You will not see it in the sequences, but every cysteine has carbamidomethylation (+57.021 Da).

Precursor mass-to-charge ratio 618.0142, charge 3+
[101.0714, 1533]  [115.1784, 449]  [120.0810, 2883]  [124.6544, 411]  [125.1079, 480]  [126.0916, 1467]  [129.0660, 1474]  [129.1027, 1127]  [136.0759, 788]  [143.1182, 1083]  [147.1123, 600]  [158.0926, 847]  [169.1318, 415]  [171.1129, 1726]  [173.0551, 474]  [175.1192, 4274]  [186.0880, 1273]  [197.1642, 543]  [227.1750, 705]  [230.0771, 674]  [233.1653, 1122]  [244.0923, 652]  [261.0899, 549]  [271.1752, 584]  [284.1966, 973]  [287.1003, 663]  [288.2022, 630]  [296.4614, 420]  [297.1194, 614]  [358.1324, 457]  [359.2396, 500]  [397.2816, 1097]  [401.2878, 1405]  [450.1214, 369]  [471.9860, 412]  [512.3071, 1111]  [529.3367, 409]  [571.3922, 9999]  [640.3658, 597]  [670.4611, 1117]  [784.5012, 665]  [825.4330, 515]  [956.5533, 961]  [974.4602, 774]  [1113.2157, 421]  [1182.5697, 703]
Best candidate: [Acetyl]-KLLDQGQAGDNVGLLLR
ID confidence: 0.90
Calculated monoisotopic mass: 1851.0214 Da
Share of listed intensity explained: 70%
Bonds covered: 12 of 16
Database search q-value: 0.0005
Protein match: Elongation factor Tu (tuf1, Q0K5Z9)
Residues: 266-282
Organism: Cupriavidus necator
Observed mass: 1851.021 Da
Assignments: imm Q at 101.07 | int. AG at 129.07 | a(1)+ at 143.12 | y(1)-NH3+ at 158.09 | b(1)+ at 171.11 | int. GD at 173.06 | y(1)+ at 175.12 | int. QG at 186.09 | int. LL at 227.18 | int. DN at 230.08 | int. DQ at 244.09 | y(2)-NH3+ at 271.18 | b(2)+ at 284.20 | int. GDN at 287.10 | y(2)+ at 288.20 | int. AGDN at 358.13 | b(3)+ at 397.28 | y(3)+ at 401.29 | b(4)+ at 512.31 | y(5)+ at 571.39 | b(5)+ at 640.37 | y(6)+ at 670.46 | y(7)+ at 784.50 | y(9)+ at 956.55 | b(11)+ at 1182.57

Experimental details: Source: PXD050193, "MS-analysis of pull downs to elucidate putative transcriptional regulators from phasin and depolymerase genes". Sample species: Cupriavidus necator H16. Conditions of this sample: strain: Re2058/pCB113 (derived from H16); material: promoter pull-down eluate from crude protein extract; medium: mineral salts medium with canola oil and urea; treatment: promoter DNA pull-down. The digestion used trypsin. Mass spectrometer: Q Exactive HF. Where isotope peaks gave a fragment's charge, it was converted to its singly charged m/z.